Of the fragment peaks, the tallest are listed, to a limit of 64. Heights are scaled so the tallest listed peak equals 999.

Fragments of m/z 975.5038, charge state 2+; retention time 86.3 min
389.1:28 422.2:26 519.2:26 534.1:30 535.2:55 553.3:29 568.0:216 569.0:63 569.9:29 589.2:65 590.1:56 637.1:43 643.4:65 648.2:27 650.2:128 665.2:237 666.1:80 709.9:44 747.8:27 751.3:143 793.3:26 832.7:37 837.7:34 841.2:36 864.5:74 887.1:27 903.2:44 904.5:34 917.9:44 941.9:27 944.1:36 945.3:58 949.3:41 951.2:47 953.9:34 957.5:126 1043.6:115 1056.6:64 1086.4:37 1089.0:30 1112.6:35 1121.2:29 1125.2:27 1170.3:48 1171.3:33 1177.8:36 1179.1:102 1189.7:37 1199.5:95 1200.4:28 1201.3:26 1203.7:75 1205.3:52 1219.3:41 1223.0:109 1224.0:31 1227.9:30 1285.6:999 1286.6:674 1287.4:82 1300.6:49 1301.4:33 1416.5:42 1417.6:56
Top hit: YLQEMPPNILTPTSFAK (very likely, 90%)
PTMs: none
Calculated mass: 1948.9968 Da
Matched intensity: 52%
Cleavages seen: 5 of 16
Labelled peaks: 535.2 = y5-H2O, 553.3 = y5, 637.1 = a5, 648.2 = b5-NH3, 650.2 = y6, 665.2 = b5, 666.1 = b5 isotope, 751.3 = y7, 864.5 = y8, 1199.5 = b10, 1200.4 = b10 isotope, 1285.6 = y12, 1286.6 = y12 isotope, 1300.6 = b11

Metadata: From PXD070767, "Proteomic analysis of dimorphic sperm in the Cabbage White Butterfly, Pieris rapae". Species: Pieris rapae rapae. Recorded for this sample: health: wild-caught adult male. The digest was prepared with trypsin. Instrument: Orbitrap Fusion Lumos, CID. Fragment masses are of low resolution, good to about 0.5 m/z.